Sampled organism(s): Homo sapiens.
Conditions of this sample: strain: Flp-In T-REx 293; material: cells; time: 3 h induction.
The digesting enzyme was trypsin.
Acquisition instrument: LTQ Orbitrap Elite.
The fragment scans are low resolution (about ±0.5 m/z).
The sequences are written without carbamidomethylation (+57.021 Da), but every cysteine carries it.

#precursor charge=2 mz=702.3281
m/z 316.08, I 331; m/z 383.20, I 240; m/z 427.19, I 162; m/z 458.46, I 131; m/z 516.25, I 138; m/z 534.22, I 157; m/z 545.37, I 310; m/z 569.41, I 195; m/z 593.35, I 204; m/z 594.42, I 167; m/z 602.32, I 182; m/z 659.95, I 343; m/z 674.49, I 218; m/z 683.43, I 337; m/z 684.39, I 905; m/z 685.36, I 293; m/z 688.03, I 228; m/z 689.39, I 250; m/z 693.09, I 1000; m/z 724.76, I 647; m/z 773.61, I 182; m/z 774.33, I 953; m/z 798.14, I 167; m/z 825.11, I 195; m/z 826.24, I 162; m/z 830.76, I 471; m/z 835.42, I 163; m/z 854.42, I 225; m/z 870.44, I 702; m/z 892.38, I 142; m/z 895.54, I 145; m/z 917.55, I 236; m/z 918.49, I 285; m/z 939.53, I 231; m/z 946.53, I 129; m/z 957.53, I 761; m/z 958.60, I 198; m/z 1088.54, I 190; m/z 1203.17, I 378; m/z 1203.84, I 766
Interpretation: SIDMSWDSVTMK[Label:2H(4)] (almost certain, 99%)
PTMs: a SILAC label on K12; Elemental formula: C59H90[2H]4N14O21S2; Share of listed intensity explained: 49%; From protein: Poly(U)-binding-splicing factor PUF60 (PUF60, Q9UHX1); Protein positions: 157-168; Measured neutral mass: 1402.642 Da; Residues the ladder does not order: S1-I2, S8-V9, T10-K12
Fragment assignments: 316.08 is b3 | 383.20 is y3 | 516.25 is b5-H2O | 534.22 is b5 | 569.41 is y5 | 602.32 is y10^2+ | 684.39 is y6 | 685.36 is y6 isotope | 693.09 is precursor-H2O^2+ | 835.42 is b7 | 870.44 is y7 | 939.53 is y8-H2O | 957.53 is y8 | 958.60 is y8 isotope | 1088.54 is y9 | 1203.84 is y10